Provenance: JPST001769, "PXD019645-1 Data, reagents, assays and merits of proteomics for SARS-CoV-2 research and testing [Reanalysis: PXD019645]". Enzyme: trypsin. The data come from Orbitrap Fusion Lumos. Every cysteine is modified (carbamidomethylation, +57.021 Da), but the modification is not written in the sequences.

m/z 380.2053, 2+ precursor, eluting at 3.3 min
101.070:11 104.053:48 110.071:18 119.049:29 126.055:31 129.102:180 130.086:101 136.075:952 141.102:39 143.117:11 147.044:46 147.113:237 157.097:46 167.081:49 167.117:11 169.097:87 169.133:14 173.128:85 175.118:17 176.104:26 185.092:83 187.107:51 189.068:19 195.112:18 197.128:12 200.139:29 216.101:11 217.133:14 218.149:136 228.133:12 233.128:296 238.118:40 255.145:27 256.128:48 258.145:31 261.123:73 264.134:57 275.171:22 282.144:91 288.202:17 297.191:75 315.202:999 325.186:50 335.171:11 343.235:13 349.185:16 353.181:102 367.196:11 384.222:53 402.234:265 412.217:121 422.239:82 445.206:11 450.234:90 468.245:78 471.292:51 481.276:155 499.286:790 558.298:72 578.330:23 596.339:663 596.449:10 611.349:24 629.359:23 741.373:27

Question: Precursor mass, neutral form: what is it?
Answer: 758.396 Da = 2 × (m/z − 1.00728).

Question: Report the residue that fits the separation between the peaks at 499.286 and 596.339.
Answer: The gap comes to 97.053. The residue that fits is proline (P), residue mass 97.053.

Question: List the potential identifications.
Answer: YPPSPAK - 99%

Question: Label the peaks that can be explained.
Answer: 129.10 y1-18; 130.09 y1-17; 136.08 imm. Y; 141.10 int(PA-28); 147.11 y1; 157.10 int(PS-28); 167.08 int(PS-18); 167.12 int(PP-28); 169.10 int(PA); 185.09 int(PS); 195.11 int(PP); 200.14 y2-18; 218.15 y2; 233.13 a2; 238.12 int(SPA-18); 256.13 int(SPA); 261.12 b2; 264.13 int(PPS-18); 282.14 int(PPS); 297.19 y3-18; 315.20 y3; 353.18 int(PSPA); 384.22 y4-18; 402.23 y4; 445.21 b4; 450.23 int(PPSPA); 481.28 y5-18; 499.29 y5; 578.33 y6-18; 596.34 y6

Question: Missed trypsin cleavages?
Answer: None were missed.

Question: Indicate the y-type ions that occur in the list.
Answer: y1, y2, y3, y4, y5 and y6.